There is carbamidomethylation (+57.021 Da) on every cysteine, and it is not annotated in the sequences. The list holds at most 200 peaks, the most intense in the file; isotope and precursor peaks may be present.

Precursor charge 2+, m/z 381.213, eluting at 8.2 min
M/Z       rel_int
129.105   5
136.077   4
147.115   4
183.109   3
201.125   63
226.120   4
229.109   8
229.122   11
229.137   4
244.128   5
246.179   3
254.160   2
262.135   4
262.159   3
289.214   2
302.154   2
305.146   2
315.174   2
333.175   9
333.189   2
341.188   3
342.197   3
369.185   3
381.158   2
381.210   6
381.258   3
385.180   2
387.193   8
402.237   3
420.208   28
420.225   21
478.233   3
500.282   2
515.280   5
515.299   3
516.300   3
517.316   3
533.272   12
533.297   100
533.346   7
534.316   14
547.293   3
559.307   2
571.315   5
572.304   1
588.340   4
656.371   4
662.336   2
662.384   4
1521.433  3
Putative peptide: DILSADK
Assignment confidence: 0.90
Alternative assignments: none
Share of listed intensity explained: 58% | Bonds covered: 5 of 6 | Stretches of unproven order: D1-I2
Assignments:
- y1, 147.115
- a2, 201.125
- b2, 229.122
- y2-H2O, 244.128
- y2, 262.135
- y6-NH3++, 315.174
- y3, 333.175
- b3, 342.197
- y4, 420.208
- y5-H2O, 515.280
- y5, 533.297

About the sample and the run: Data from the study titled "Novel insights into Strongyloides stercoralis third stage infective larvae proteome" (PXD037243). Sample origin: Strongyloides stercoralis. The sample: material: infective third-stage larvae (iL3); time: 3 days agar plate culture; extract: RapiGest SF in TEAB lysate, tryptic digest. Digestion: trypsin. Acquired on TripleTOF 5600.